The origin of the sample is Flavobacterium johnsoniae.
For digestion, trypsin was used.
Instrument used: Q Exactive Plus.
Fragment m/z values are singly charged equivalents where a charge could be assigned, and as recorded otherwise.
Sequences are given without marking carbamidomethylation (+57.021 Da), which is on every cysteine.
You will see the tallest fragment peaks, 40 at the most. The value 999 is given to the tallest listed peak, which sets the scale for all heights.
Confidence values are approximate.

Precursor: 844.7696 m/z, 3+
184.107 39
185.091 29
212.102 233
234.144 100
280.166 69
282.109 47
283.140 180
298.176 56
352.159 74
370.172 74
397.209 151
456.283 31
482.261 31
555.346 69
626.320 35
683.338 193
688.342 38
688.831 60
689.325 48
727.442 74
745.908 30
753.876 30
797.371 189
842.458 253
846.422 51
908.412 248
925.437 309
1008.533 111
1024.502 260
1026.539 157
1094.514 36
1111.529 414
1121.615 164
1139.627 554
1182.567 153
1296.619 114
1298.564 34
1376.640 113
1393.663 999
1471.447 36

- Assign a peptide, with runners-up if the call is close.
  VKDIVTADPSLPNASVQNGTQYSK
Conf.: very strong

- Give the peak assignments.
  1393.663 [y13]; 1139.627 [b11]; 1111.529 [y10]; 925.437 [y8]; 1024.502 [y9]; 842.458 [b8]; 908.412 [y8-NH3]; 212.102 [internal PN]; 683.338 [y6]; 797.371 [y7]; 283.140 [internal PNA]; 1121.615 [b11-H2O]; 1026.539 [b10]; 1182.567 [y11]; 397.209 [y3]; 1296.619 [y12]; 1376.640 [y13-NH3]; 1008.533 [b10-H2O]; 234.144 [y2]; 370.172 [internal PNAS]; 727.442 [b7]; 555.346 [b5]; 280.166 [internal PSL-H2O]; 688.831 [y13-NH3++]; 298.176 [internal PSL]; 184.107 [internal PN-CO]; 688.342 [y13-H2O++]; 1094.514 [y10-NH3]; 626.320 [y5]; 456.283 [b4]; 745.908 [b15-H2O++]; 753.876 [y14++]; 185.091 [internal PS]